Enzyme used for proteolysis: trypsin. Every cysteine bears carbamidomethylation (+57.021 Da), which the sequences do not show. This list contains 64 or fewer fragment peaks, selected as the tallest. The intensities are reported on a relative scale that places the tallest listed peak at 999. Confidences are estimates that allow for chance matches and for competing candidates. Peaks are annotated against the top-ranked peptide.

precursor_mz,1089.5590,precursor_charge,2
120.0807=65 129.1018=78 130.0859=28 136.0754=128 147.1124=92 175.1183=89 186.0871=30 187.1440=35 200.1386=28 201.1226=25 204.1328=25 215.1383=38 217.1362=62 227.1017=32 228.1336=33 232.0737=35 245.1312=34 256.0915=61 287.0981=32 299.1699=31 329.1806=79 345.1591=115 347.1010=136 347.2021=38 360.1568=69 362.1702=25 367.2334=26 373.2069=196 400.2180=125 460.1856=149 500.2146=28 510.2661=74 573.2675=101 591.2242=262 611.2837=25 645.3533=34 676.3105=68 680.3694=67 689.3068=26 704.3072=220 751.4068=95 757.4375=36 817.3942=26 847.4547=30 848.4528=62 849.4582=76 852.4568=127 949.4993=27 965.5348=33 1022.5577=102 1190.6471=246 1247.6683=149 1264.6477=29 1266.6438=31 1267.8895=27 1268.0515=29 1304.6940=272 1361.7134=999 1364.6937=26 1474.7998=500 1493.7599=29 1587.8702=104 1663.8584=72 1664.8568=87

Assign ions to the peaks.
175.1183 is y1 +R | 347.2021 is y3 +AT | 510.2661 is y4 +Y | 680.3694 is y6 +GL | 751.4068 is y7 +A | 852.4568 is y8 +T | 965.5348 is y9 +L | 1022.5577 is y10 +G | 1190.6471 is y12 +PA | 1247.6683 is y13 +G | 1304.6940 is y14 +G | 1361.7134 is y15 +G | 1474.7998 is y16 +I | 1587.8702 is y17 +I | 245.1312 is b2 +ML | 360.1568 is b3 +D | 591.2242 is b5 +CA | 704.3072 is b6 +I | 817.3942 is b7 +I | 217.1362 is a2 | 676.3105 is a6 | 187.1440 is int LT-CO | 215.1383 is int LT | 228.1336 is int IGG | 232.0737 is int CA | 345.1591 is int CAI | 347.1010 is int DCA | 460.1856 is int LDCA | 136.0754 is Y immonium

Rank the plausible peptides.
MLDCAIIGGGPAGLTAGLYATR (0.99)

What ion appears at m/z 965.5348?
That peak, m/z 965.5348, is y9: the last 9 residues (LTAGLYATR), charge 1+.